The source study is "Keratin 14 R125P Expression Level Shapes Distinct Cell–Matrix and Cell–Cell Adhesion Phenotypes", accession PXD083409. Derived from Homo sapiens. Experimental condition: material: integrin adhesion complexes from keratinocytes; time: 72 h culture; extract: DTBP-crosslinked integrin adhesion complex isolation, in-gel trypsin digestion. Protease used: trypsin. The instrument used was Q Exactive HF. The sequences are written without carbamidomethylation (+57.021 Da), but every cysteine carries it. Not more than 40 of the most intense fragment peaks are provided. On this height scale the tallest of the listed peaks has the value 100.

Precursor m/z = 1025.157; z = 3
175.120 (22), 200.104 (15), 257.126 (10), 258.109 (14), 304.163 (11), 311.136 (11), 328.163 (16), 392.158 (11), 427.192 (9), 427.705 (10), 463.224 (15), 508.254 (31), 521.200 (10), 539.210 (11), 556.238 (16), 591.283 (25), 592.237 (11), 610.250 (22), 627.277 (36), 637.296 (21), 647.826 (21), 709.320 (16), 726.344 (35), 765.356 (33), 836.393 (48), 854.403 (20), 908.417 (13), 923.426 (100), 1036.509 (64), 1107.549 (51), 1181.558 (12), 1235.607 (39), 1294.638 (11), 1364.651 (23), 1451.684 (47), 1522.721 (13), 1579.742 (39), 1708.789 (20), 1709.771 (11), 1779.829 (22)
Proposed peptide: [Acetyl]-QQGAEAVQAQQLAEGASEQALSAQEGFER [doubtful]
Observed mass: 3072.449 Da
Fragment assignments: 175.120: y1 | 200.104: internal QA | 257.126: internal QQ | 258.109: internal EQ | 304.163: y2 | 328.163: a3 | 427.192: b4 | 508.254: y4 | 539.210: b5-NH3 | 556.238: b5 | 610.250: b6-NH3 | 627.277: b6 | 637.296: y5 | 709.320: b7-NH3 | 726.344: b7 | 765.356: y6 | 836.393: y7 | 854.403: b8 | 908.417: b9-NH3 | 923.426: y8 | 1036.509: y9 | 1107.549: y10 | 1181.558: b11 | 1235.607: y11 | 1294.638: b12 | 1364.651: y12 | 1451.684: y13 | 1522.721: y14 | 1579.742: y15 | 1708.789: y16 | 1779.829: y17